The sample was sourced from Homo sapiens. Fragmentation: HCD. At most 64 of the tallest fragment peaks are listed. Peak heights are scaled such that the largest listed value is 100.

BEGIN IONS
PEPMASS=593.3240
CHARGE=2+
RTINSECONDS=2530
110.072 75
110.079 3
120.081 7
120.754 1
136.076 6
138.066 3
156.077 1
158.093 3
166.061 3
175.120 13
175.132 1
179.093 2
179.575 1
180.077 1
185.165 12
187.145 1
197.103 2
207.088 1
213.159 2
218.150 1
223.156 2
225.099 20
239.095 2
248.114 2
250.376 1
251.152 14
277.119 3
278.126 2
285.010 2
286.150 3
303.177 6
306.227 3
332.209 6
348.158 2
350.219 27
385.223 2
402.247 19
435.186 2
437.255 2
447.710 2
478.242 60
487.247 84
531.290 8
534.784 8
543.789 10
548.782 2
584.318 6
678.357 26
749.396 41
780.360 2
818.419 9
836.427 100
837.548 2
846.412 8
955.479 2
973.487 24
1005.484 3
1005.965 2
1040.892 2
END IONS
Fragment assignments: 175.120 [y1 +R]; 303.177 [y3 +GA]; 402.247 [y4 +V]; 531.290 [y5 +E]; 678.357 [y6 +F]; 749.396 [y7 +A]; 836.427 [y8 +S]; 973.487 [y9 +H]; 487.247 [y9(2+)]; 543.789 [y10(2+) +L]; 213.159 [b2 +VL]; 350.219 [b3 +H]; 437.255 [b4 +S]; 158.093 [y1-NH3]; 286.150 [y3-NH3]; 385.223 [y4-NH3]; 818.419 [y8-H2O]; 955.479 [y9-H2O]; 478.242 [y9-H2O(2+)]; 534.784 [y10-H2O(2+)]; 332.209 [b3-H2O]; 185.165 [a2]; 584.318 [precursor-H2O(2+)]; 197.103 [int. HS-CO]; 207.088 [int. HS-H2O]; 223.156 [int. LH-CO]; 225.099 [int. HS]; 251.152 [int. LH]; 277.119 [int. FE]; 348.158 [int. AFE]; 435.186 [int. SAFE]; 110.072 [Imm-H]; 120.081 [Imm-F]
Top candidate: VLHSAFEVGAR, very strong
Modifications: none; Formula: C53H84N16O15; Monoisotopic mass: 1184.6302 Da; Bonds covered: 9 of 10; Taxon: Homo sapiens; Measured neutral mass: 1184.633 Da; Stretches of unproven order: G9-A10